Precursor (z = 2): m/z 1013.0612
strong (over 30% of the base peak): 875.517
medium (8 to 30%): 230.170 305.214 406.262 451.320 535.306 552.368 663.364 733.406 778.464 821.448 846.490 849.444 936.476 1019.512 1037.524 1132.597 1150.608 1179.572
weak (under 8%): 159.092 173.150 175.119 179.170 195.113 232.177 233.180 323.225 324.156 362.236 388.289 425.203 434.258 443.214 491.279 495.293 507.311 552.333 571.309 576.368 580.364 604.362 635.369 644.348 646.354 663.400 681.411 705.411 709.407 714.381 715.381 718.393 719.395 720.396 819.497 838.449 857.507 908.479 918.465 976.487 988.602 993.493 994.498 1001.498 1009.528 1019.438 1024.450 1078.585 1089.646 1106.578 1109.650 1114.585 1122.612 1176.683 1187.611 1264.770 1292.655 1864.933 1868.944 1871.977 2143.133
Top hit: (tmtpro)-TEQWSTLPPETK(tmtpro) - 0.99
Precursor error: +0.1 ppm
Cleavages seen: 11 of 11
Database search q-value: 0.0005
Stretches of unproven order: none
Identified fragments:
- 159.09: Imm-W
- 195.11: int PP
- 305.21: cleaved tag
- 324.16: int PPE
- 406.26: b1
- 425.20: int PPET
- 451.32: y1
- 507.31: a2
- 535.31: b2
- 552.37: y2
- 635.37: a3
- 663.36: b3
- 663.40: y3-H2O
- 681.41: y3
- 778.46: y4
- 821.45: a4
- 849.44: b4
- 857.51: y5-H2O
- 875.52: y5
- 908.48: a5
- 918.47: b5-H2O
- 936.48: b5
- 988.60: y6
- 1009.53: a6
- 1019.51: b6-H2O
- 1037.52: b6
- 1089.65: y7
- 1122.61: a7
- 1132.60: b7-H2O
- 1150.61: b7
- 1176.68: y8

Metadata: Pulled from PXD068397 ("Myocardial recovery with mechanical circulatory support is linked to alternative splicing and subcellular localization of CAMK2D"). The origin of the sample is Homo sapiens. Protease for the digest: trypsin. Spectra from Q Exactive HF-X. Fragment peaks have been charge-reduced to 1+ wherever their charge could be determined.